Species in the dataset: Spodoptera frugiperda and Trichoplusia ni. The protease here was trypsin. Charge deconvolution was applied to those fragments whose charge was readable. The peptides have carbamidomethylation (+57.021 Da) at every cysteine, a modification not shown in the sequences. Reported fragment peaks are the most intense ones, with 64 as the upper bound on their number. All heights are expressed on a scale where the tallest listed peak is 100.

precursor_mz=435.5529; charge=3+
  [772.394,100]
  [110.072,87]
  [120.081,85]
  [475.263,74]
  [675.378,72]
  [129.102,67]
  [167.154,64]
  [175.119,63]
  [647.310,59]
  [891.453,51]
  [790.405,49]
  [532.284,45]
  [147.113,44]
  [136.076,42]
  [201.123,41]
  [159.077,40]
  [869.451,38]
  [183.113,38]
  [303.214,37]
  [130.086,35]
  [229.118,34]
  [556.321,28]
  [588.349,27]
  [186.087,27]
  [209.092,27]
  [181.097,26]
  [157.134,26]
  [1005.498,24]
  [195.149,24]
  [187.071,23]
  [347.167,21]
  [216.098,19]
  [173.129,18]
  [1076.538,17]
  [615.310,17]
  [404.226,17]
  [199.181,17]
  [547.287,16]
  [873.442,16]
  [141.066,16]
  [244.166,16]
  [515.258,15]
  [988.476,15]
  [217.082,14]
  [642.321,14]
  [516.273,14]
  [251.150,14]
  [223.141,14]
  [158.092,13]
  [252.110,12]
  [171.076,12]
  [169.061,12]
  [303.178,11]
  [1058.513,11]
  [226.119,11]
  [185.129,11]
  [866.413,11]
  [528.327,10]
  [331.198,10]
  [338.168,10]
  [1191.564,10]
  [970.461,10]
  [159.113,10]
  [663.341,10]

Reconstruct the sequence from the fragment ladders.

From precursor m/z 435.5529 and charge 3+, the neutral mass comes to 1303.637 Da.

y series (read from the C-terminus; start 19.018, water plus a proton):
y1 147.113: +128.095 = K
y2 303.214: +156.101 = R
y4 475.263: +172.049 = tentatively D + G, order unknown
y5 588.349: +113.086 = L/I
y6 675.378: +87.029 = S
y7 790.405: +115.027 = D
y8 891.453: +101.048 = T
y9 1005.498: +114.045 = N
y10 1076.538: +71.040 = A
y11 1191.564: +115.026 = D
The gap from the last y ion to the whole peptide (MH+) is 113.08, which corresponds to L/I

Combined: LDANTDSL(172.049 Da)RK. These steps give only the mass of each gap. Any L could be I.

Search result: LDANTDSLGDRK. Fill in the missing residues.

172.049: GD, 172.048 by calculation
Total: 1303.637 Da calculated, 1303.637 Da from the precursor.

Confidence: 99%
What each peak is: y(1)-H2O = 129.10, y(1)-NH3 = 130.09, y(1) = 147.11, a(2) = 201.12, b(2) = 229.12, y(2) = 303.21, y(4) = 475.26, y(5) = 588.35, y(6) = 675.38, y(7)-H2O = 772.39, y(7) = 790.41, y(8)-H2O = 873.44, y(8) = 891.45, y(9)-NH3 = 988.48, y(9) = 1005.50, y(10) = 1076.54, y(11) = 1191.56